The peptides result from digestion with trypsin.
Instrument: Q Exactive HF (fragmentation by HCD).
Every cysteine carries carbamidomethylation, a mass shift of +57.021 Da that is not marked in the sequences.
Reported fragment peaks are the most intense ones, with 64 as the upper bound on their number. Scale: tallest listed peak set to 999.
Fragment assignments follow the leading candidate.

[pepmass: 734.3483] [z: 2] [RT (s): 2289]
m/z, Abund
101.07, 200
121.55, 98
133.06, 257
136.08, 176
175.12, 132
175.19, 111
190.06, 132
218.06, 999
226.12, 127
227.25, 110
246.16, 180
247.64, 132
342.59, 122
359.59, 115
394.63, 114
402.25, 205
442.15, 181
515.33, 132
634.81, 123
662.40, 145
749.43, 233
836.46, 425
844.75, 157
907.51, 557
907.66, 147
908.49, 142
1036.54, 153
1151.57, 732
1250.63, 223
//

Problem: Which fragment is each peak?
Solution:
* 175.12 = y1
* 190.06 = a2
* 218.06 = b2
* 246.16 = y2
* 402.25 = y4
* 515.33 = y5
* 662.40 = y6
* 749.43 = y7
* 836.46 = y8
* 1036.54 = y10
* 1151.57 = y11
* 1250.63 = y12

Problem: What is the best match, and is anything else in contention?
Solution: GCVDEASSFIGVAR [99%]

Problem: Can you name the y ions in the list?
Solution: y1, y2, y4, y5, y6, y7, y8, y10, y11 and y12.

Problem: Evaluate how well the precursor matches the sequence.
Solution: Using the theoretical m/z of 734.3485, one obtains an error of -0.2 ppm.